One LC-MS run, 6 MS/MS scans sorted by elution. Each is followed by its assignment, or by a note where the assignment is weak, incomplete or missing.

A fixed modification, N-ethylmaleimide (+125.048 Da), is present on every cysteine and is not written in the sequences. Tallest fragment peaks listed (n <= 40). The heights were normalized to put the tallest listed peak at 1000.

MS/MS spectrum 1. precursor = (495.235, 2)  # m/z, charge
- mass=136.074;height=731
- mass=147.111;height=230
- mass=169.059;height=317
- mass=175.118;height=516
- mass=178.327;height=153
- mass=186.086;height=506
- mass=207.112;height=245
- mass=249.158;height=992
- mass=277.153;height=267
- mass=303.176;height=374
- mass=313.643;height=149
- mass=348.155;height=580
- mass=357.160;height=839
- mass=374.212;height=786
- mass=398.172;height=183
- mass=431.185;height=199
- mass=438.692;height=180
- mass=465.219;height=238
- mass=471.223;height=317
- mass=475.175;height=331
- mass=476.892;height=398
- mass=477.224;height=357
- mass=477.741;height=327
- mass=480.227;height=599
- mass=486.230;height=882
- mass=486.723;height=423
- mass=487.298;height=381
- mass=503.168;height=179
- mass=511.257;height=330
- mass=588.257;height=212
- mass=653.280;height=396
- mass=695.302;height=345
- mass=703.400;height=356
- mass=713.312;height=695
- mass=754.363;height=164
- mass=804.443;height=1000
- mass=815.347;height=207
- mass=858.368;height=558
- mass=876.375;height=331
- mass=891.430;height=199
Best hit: IYSDIAQR with an aluminium ion in place of three protons (+23.958 Da) (unlocalised)
Posterior probability: 90%
Alternative assignments: none close
Measured neutral mass: 988.455 Da
Assigned peaks:
- mass=136.074;height=731 <immonium Y>
- mass=147.111;height=230 <none>
- mass=169.059;height=317 <none>
- mass=175.118;height=516 <y1>
- mass=178.327;height=153 <none>
- mass=186.086;height=506 <none>
- mass=207.112;height=245 <none>
- mass=249.158;height=992 <a2>
- mass=277.153;height=267 <b2>
- mass=303.176;height=374 <y2>
- mass=313.643;height=149 <y5^2+>
- mass=348.155;height=580 <y6-18^2+>
- mass=357.160;height=839 <y6^2+>
- mass=374.212;height=786 <y3>
- mass=398.172;height=183 <none>
- mass=431.185;height=199 <none>
- mass=438.692;height=180 <y7^2+>
- mass=465.219;height=238 <none>
- mass=471.223;height=317 <none>
- mass=475.175;height=331 <a4>
- mass=476.892;height=398 <none>
- mass=477.224;height=357 <none>
- mass=477.741;height=327 <none>
- mass=480.227;height=599 <none>
- mass=486.230;height=882 <p-18^2+>
- mass=486.723;height=423 <p-17^2+>
- mass=487.298;height=381 <y4>
- mass=503.168;height=179 <b4>
- mass=511.257;height=330 <none>
- mass=588.257;height=212 <none>
- mass=653.280;height=396 <none>
- mass=695.302;height=345 <y6-18>
- mass=703.400;height=356 <none>
- mass=713.312;height=695 <y6>
- mass=754.363;height=164 <none>
- mass=804.443;height=1000 <none>
- mass=815.347;height=207 <b7>
- mass=858.368;height=558 <y7-18>
- mass=876.375;height=331 <y7>
- mass=891.430;height=199 <none>

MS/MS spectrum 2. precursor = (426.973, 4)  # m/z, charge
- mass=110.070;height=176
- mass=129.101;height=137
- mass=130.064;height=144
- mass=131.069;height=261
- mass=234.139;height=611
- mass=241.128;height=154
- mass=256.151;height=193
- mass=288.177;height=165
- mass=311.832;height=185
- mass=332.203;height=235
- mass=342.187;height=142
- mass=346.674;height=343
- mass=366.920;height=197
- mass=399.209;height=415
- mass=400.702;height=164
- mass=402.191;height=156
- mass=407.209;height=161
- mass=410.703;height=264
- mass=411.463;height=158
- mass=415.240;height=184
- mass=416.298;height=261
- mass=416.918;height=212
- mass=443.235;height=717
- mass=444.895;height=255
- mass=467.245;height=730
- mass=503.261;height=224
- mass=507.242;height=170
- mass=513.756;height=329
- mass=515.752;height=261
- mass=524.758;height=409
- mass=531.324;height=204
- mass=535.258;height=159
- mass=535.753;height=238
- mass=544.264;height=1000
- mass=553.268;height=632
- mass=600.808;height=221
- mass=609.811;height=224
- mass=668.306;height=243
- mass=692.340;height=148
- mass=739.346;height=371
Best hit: TRGQLTDLQHDIRK with an aluminium ion in place of three protons (+23.958 Da); the site is not settled
Posterior probability: 40%
Alternative assignments: none close
Measured neutral mass: 1703.863 Da
Assigned peaks:
- mass=110.070;height=176 <immonium H>
- mass=129.101;height=137 <y1-18>
- mass=130.064;height=144 <none>
- mass=131.069;height=261 <none>
- mass=234.139;height=611 <none>
- mass=241.128;height=154 <b2-17>
- mass=256.151;height=193 <none>
- mass=288.177;height=165 <none>
- mass=311.832;height=185 <y7^3+>
- mass=332.203;height=235 <none>
- mass=342.187;height=142 <RGQ internal>
- mass=346.674;height=343 <y5^2+>
- mass=366.920;height=197 <none>
- mass=399.209;height=415 <none>
- mass=400.702;height=164 <none>
- mass=402.191;height=156 <y6-17^2+>
- mass=407.209;height=161 <none>
- mass=410.703;height=264 <y6^2+>
- mass=411.463;height=158 <none>
- mass=415.240;height=184 <a4>
- mass=416.298;height=261 <y3>
- mass=416.918;height=212 <none>
- mass=443.235;height=717 <b4>
- mass=444.895;height=255 <none>
- mass=467.245;height=730 <y7^2+>
- mass=503.261;height=224 <none>
- mass=507.242;height=170 <none>
- mass=513.756;height=329 <none>
- mass=515.752;height=261 <y8-18^2+>
- mass=524.758;height=409 <y8^2+>
- mass=531.324;height=204 <none>
- mass=535.258;height=159 <none>
- mass=535.753;height=238 <none>
- mass=544.264;height=1000 <none>
- mass=553.268;height=632 <none>
- mass=600.808;height=221 <none>
- mass=609.811;height=224 <none>
- mass=668.306;height=243 <none>
- mass=692.340;height=148 <y5>
- mass=739.346;height=371 <none>

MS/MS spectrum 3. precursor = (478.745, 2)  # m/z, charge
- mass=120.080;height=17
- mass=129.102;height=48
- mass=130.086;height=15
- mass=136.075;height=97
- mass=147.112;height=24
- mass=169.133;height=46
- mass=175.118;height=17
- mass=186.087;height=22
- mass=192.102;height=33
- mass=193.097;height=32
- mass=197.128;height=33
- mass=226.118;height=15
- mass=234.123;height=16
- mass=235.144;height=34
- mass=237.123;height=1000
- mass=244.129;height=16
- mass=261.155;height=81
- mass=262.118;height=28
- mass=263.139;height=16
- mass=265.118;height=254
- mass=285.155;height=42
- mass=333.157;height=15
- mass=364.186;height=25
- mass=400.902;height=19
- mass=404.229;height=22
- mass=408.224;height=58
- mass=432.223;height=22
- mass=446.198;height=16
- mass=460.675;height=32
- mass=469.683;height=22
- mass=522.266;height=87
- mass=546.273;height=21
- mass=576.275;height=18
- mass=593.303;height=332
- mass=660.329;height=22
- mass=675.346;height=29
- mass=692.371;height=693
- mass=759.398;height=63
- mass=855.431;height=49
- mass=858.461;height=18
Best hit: TYVANFNK
Posterior probability: 99%
Alternative assignments: none close
Share of listed intensity explained: 88%; Measured neutral mass: 955.475 Da
Assigned peaks:
- mass=120.080;height=17 <immonium F>
- mass=129.102;height=48 <y1-18>
- mass=130.086;height=15 <y1-17>
- mass=136.075;height=97 <immonium Y>
- mass=147.112;height=24 <y1>
- mass=169.133;height=46 <none>
- mass=175.118;height=17 <none>
- mass=186.087;height=22 <AN internal>
- mass=192.102;height=33 <none>
- mass=193.097;height=32 <none>
- mass=197.128;height=33 <none>
- mass=226.118;height=15 <none>
- mass=234.123;height=16 <NF-28 internal>
- mass=235.144;height=34 <YV-28 internal>
- mass=237.123;height=1000 <a2>
- mass=244.129;height=16 <y2-17>
- mass=261.155;height=81 <y2>
- mass=262.118;height=28 <NF internal>
- mass=263.139;height=16 <YV internal>
- mass=265.118;height=254 <b2>
- mass=285.155;height=42 <VAN internal>
- mass=333.157;height=15 <ANF internal>
- mass=364.186;height=25 <b3>
- mass=400.902;height=19 <none>
- mass=404.229;height=22 <none>
- mass=408.224;height=58 <y3>
- mass=432.223;height=22 <VANF internal>
- mass=446.198;height=16 <none>
- mass=460.675;height=32 <none>
- mass=469.683;height=22 <none>
- mass=522.266;height=87 <y4>
- mass=546.273;height=21 <none>
- mass=576.275;height=18 <y5-17>
- mass=593.303;height=332 <y5>
- mass=660.329;height=22 <none>
- mass=675.346;height=29 <y6-17>
- mass=692.371;height=693 <y6>
- mass=759.398;height=63 <none>
- mass=855.431;height=49 <y7>
- mass=858.461;height=18 <none>

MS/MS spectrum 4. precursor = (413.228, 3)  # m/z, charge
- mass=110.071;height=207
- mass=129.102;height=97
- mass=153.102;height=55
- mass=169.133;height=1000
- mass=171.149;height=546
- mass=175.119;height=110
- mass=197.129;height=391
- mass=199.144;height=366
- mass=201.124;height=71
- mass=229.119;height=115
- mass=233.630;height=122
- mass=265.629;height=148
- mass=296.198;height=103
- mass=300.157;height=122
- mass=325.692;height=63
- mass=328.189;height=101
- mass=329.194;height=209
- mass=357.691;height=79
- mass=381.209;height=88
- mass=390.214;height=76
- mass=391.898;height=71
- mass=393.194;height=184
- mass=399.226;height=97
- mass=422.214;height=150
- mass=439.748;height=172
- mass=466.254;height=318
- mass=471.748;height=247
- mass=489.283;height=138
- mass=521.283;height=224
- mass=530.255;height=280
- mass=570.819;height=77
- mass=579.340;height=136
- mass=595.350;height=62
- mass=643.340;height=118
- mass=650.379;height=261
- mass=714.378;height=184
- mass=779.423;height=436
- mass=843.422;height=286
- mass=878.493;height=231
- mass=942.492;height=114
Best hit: PVVVEALHAM(+15.99)R
Posterior probability: 99%
Alternative assignments: none close
Share of listed intensity explained: 97%; Measured neutral mass: 1236.662 Da
Assigned peaks:
- mass=110.071;height=207 <immonium H>
- mass=129.102;height=97 <none>
- mass=153.102;height=55 <none>
- mass=169.133;height=1000 <a2>
- mass=171.149;height=546 <VV-28 internal>
- mass=175.119;height=110 <y1>
- mass=197.129;height=391 <b2>
- mass=199.144;height=366 <VV internal>
- mass=201.124;height=71 <VE-28 internal>
- mass=229.119;height=115 <VE internal>
- mass=233.630;height=122 <y4-64^2+>
- mass=265.629;height=148 <y4^2+>
- mass=296.198;height=103 <b3>
- mass=300.157;height=122 <VEA internal>
- mass=325.692;height=63 <y6-64^2+>
- mass=328.189;height=101 <VVE internal>
- mass=329.194;height=209 <y3-64>
- mass=357.691;height=79 <y6^2+>
- mass=381.209;height=88 <none>
- mass=390.214;height=76 <y7-64^2+>
- mass=391.898;height=71 <p-64^3+>
- mass=393.194;height=184 <y3>
- mass=399.226;height=97 <VVEA internal>
- mass=422.214;height=150 <y7^2+>
- mass=439.748;height=172 <y8-64^2+>
- mass=466.254;height=318 <y4-64>
- mass=471.748;height=247 <y8^2+>
- mass=489.283;height=138 <y9-64^2+>
- mass=521.283;height=224 <y9^2+>
- mass=530.255;height=280 <y4>
- mass=570.819;height=77 <y10^2+>
- mass=579.340;height=136 <y5-64>
- mass=595.350;height=62 <b6>
- mass=643.340;height=118 <y5>
- mass=650.379;height=261 <y6-64>
- mass=714.378;height=184 <y6>
- mass=779.423;height=436 <y7-64>
- mass=843.422;height=286 <y7>
- mass=878.493;height=231 <y8-64>
- mass=942.492;height=114 <y8>

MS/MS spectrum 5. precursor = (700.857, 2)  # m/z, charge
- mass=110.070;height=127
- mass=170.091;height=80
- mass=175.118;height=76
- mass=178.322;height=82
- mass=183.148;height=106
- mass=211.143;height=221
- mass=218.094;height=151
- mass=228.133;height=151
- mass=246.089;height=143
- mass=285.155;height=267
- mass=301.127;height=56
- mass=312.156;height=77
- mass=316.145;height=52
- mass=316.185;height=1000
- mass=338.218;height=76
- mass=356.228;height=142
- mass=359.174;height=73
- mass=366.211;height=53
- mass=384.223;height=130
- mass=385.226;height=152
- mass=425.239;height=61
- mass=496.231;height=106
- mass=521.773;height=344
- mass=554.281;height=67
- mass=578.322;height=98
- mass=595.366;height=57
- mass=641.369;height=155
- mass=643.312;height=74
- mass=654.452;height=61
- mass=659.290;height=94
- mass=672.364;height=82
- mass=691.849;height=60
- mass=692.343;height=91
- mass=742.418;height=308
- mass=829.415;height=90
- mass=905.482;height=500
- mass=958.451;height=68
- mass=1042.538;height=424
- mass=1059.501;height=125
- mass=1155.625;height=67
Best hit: NMIHYTPLQQR
Posterior probability: 99%
Alternative assignments: none close
Share of listed intensity explained: 52%; Measured neutral mass: 1399.699 Da
Assigned peaks:
- mass=110.070;height=127 <immonium H>
- mass=170.091;height=80 <none>
- mass=175.118;height=76 <y1>
- mass=178.322;height=82 <none>
- mass=183.148;height=106 <PL-28 internal>
- mass=211.143;height=221 <PL internal>
- mass=218.094;height=151 <a2>
- mass=228.133;height=151 <none>
- mass=246.089;height=143 <b2>
- mass=285.155;height=267 <none>
- mass=301.127;height=56 <HY internal>
- mass=312.156;height=77 <none>
- mass=316.145;height=52 <none>
- mass=316.185;height=1000 <none>
- mass=338.218;height=76 <none>
- mass=356.228;height=142 <none>
- mass=359.174;height=73 <b3>
- mass=366.211;height=53 <none>
- mass=384.223;height=130 <none>
- mass=385.226;height=152 <none>
- mass=425.239;height=61 <none>
- mass=496.231;height=106 <b4>
- mass=521.773;height=344 <y8^2+>
- mass=554.281;height=67 <none>
- mass=578.322;height=98 <y9^2+>
- mass=595.366;height=57 <none>
- mass=641.369;height=155 <y5>
- mass=643.312;height=74 <none>
- mass=654.452;height=61 <none>
- mass=659.290;height=94 <b5>
- mass=672.364;height=82 <none>
- mass=691.849;height=60 <p-18^2+>
- mass=692.343;height=91 <p-17^2+>
- mass=742.418;height=308 <y6>
- mass=829.415;height=90 <none>
- mass=905.482;height=500 <y7>
- mass=958.451;height=68 <none>
- mass=1042.538;height=424 <y8>
- mass=1059.501;height=125 <none>
- mass=1155.625;height=67 <y9>

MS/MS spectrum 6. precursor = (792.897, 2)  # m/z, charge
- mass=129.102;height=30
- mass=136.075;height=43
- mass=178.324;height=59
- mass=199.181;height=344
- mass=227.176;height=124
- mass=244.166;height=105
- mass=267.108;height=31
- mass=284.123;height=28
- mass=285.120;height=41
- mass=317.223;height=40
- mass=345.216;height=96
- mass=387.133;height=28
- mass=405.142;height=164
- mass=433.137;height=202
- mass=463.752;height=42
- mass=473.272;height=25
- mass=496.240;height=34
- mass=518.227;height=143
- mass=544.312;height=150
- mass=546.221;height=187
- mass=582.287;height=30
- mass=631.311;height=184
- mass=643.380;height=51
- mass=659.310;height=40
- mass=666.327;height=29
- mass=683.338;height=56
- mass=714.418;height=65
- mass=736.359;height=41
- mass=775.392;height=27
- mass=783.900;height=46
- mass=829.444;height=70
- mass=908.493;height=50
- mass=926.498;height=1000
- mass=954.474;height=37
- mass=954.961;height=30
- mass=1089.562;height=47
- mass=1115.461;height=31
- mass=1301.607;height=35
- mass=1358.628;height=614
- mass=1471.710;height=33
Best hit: LLGD(-18.01)DYPDAVAQTPK
Posterior probability: 45%
Alternative assignments: LLGDD(-18.01)YPDAVAQTPK (45%)
Measured neutral mass: 1583.779 Da
Assigned peaks for the leading candidate:
- mass=129.102;height=30 <y1-18>
- mass=136.075;height=43 <immonium Y>
- mass=178.324;height=59 <none>
- mass=199.181;height=344 <a2>
- mass=227.176;height=124 <b2>
- mass=244.166;height=105 <y2>
- mass=267.108;height=31 <none>
- mass=284.123;height=28 <PDA internal>
- mass=285.120;height=41 <none>
- mass=317.223;height=40 <none>
- mass=345.216;height=96 <y3>
- mass=387.133;height=28 <none>
- mass=405.142;height=164 <none>
- mass=433.137;height=202 <GD(-18.01)DY internal>
- mass=463.752;height=42 <y9^2+>
- mass=473.272;height=25 <y4>
- mass=496.240;height=34 <b5>
- mass=518.227;height=143 <none>
- mass=544.312;height=150 <y5>
- mass=546.221;height=187 <none>
- mass=582.287;height=30 <PDAVAQ internal>
- mass=631.311;height=184 <a6>
- mass=643.380;height=51 <y6>
- mass=659.310;height=40 <b6>
- mass=666.327;height=29 <none>
- mass=683.338;height=56 <none>
- mass=714.418;height=65 <y7>
- mass=736.359;height=41 <y14^2+>
- mass=775.392;height=27 <none>
- mass=783.900;height=46 <p-18^2+>
- mass=829.444;height=70 <y8>
- mass=908.493;height=50 <y9-18>
- mass=926.498;height=1000 <y9>
- mass=954.474;height=37 <none>
- mass=954.961;height=30 <none>
- mass=1089.562;height=47 <y10>
- mass=1115.461;height=31 <none>
- mass=1301.607;height=35 <y12>
- mass=1358.628;height=614 <y13>
- mass=1471.710;height=33 <y14>

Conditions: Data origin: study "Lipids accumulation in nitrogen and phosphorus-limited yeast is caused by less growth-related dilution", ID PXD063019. Organisms in this study: Yarrowia lipolytica and Rhodotorula toruloides. Protease for the digest: trypsin. The peptide ions were fragmented by HCD.